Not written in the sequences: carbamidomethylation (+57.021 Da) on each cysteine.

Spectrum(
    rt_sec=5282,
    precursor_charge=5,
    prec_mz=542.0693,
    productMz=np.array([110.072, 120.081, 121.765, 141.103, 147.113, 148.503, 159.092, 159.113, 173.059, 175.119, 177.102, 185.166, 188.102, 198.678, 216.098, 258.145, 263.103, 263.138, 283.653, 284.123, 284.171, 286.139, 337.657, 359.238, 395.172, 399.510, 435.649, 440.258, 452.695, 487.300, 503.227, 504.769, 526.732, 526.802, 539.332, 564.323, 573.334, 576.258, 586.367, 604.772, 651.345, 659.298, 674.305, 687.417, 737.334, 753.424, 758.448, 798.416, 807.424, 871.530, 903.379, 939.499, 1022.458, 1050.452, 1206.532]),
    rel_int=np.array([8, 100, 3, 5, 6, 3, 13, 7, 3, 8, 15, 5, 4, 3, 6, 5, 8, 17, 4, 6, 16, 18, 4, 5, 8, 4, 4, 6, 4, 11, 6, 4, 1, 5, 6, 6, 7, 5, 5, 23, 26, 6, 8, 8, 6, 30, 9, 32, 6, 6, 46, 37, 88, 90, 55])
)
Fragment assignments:
* 120.081 = imm. F
* 1050.452 = b_9
* 1022.458 = a_9
* 1206.532 = b_11
* 903.379 = b_8
* 939.499 = y_8
* 753.424 = y_7
* 284.171 = y_2
* 159.092 = imm. W
* 674.305 = b_5
* 395.172 = b_6(2+)
* 263.103 = int(FD)
* 110.072 = imm. H
* 440.258 = y_4
* 539.332 = y_5
* 147.113 = y_1
* 526.802 = y_9(2+)
* 337.657 = b_5(2+)
Call: DRHHQN[+0.9840]GGFVGFDSVIWDVVGVHK
Assignment confidence: 98%
Modified residues: deamidation on N6
Chemical formula: C122H176N36O35
Monoisotopic mass: 2705.3099 Da
Precursor mass error: +0.1 ppm
Cleavages seen: 12 of 23
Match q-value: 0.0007
Protein: Aldose 1-epimerase (Galml1, Q8MR63)
Protein's organism: Drosophila melanogaster
Observed mass: 2705.310 Da
Order not shown by the fragments: D1-Q5, V10-G11, F12-V15, D18-V19, G21-V22

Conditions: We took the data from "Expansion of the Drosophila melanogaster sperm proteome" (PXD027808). The biological source of the sample is Drosophila melanogaster. Recorded for this sample: strain: w1118; material: sperm from seminal vesicles; time: 7 days old; medium: cornmeal medium. Digestion enzyme: trypsin. Mass spectrometer: Q Exactive.